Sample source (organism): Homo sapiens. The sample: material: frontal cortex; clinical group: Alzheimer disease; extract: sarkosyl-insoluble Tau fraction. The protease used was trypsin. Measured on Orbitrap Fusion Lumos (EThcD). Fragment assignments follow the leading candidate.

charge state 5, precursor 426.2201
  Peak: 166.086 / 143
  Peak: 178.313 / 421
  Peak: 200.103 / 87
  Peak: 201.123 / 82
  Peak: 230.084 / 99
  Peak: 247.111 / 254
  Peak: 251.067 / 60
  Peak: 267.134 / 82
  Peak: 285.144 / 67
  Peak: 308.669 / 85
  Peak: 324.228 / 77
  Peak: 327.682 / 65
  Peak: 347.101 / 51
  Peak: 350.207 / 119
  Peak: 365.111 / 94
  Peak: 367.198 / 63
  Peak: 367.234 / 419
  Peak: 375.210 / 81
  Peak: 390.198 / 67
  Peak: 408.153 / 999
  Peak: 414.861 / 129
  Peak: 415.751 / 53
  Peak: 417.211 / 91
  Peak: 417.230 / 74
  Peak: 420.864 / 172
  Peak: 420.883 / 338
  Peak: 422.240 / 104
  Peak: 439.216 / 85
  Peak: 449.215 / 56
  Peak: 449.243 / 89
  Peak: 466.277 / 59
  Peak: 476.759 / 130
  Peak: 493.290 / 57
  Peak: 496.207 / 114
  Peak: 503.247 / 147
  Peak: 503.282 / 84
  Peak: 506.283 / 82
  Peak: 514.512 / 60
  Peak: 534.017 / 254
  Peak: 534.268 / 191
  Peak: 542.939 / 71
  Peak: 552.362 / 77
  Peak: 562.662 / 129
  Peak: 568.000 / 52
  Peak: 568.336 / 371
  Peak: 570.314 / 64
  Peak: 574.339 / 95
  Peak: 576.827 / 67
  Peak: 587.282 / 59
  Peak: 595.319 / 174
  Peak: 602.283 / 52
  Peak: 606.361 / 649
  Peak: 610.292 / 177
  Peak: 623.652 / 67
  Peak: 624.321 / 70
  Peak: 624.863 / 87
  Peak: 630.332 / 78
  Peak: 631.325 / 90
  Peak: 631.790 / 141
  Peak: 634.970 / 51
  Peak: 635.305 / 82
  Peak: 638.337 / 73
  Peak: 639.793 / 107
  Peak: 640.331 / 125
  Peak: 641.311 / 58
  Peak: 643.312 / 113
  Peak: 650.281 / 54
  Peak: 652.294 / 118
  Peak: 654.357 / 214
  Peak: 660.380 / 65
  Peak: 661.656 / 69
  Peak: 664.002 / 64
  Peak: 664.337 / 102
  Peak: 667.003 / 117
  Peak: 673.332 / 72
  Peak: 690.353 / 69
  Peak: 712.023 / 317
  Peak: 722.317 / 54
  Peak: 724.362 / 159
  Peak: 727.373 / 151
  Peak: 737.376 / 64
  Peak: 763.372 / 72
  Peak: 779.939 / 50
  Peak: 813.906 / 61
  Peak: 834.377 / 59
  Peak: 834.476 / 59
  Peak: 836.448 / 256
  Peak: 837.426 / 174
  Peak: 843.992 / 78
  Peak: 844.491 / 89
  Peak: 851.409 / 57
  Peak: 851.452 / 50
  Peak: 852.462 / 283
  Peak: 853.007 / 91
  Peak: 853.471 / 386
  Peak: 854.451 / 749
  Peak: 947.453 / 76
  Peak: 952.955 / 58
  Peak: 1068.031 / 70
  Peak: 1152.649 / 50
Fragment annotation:
c13++: 727.373
y9++: 503.247
y18+++: 667.003
z12++: 643.312
c7++: 422.240
b8++: 449.243
y8++: 439.216
c4: 503.282
c9++: 506.283
b12++: 690.353
z18+++: 661.656
c3: 390.198
c17+++: 623.652
c10++: 570.314
Call: KEDLRPSAPQQEGEASKEK, 0.90
PTMs: none
Calculated mass: 2126.0604 Da
Matched intensity: 10%
Bonds covered: 11 of 18
Protein: Gamma-synuclein (SNCG, O76070)
Position in protein: 97-115
Taxon: Homo sapiens